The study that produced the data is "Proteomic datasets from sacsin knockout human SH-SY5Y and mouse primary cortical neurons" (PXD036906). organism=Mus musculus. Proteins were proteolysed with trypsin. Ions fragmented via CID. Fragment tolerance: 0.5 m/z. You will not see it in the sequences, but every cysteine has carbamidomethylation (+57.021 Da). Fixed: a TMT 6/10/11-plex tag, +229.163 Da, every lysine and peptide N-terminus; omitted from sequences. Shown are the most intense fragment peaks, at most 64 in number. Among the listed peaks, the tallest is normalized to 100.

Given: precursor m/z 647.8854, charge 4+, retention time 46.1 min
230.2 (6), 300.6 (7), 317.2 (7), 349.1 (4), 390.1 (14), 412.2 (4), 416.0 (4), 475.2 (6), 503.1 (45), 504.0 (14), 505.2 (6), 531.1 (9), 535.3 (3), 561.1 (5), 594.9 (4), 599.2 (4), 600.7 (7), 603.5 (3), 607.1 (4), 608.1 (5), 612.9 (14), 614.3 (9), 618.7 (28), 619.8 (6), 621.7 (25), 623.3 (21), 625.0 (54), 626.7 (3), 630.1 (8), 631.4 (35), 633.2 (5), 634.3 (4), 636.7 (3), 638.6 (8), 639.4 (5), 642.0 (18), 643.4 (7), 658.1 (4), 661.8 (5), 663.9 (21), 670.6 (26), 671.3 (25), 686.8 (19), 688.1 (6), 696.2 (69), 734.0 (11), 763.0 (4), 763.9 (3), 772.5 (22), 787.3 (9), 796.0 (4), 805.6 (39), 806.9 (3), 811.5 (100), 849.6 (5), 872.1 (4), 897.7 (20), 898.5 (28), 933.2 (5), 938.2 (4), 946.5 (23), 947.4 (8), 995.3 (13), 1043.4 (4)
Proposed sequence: CLPPPPKPPKEESGLVR
Probability: 99%
Elemental formula: C109[13C]12H201N26[15N]3O30S; Explained intensity: 51%; Cleavages seen: 10 of 16; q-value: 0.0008; Taxon: Mus musculus; Neutral mass: 2587.512 Da
Interpreted peaks:
230.2 6 ?
300.6 7 ?
317.2 7 ?
349.1 4 ?
390.1 14 b1
412.2 4 ?
416.0 4 ?
475.2 6 a2
503.1 45 b2
504.0 14 b2 isotope
505.2 6 ?
531.1 9 y5
535.3 3 ?
561.1 5 ?
594.9 4 ?
599.2 4 ?
600.7 7 ?
603.5 3 ?
607.1 4 ?
608.1 5 ?
612.9 14 ?
614.3 9 ?
618.7 28 ?
619.8 6 ?
621.7 25 ?
623.3 21 ?
625.0 54 b7++
626.7 3 ?
630.1 8 ?
631.4 35 y13+++
633.2 5 ?
634.3 4 ?
636.7 3 ?
638.6 8 ?
639.4 5 ?
642.0 18 ?
643.4 7 ?
658.1 4 ?
661.8 5 ?
663.9 21 y14+++
670.6 26 y10++
671.3 25 ?
686.8 19 b12+++
688.1 6 ?
696.2 69 y15+++
734.0 11 y16+++
763.0 4 ?
763.9 3 ?
772.5 22 b15+++
787.3 9 ?
796.0 4 ?
805.6 39 b16+++
806.9 3 ?
811.5 100 ?
849.6 5 y11++
872.1 4 ?
897.7 20 ?
898.5 28 y12++
933.2 5 ?
938.2 4 ?
946.5 23 y13++
947.4 8 ?
995.3 13 y14++
1043.4 4 y15++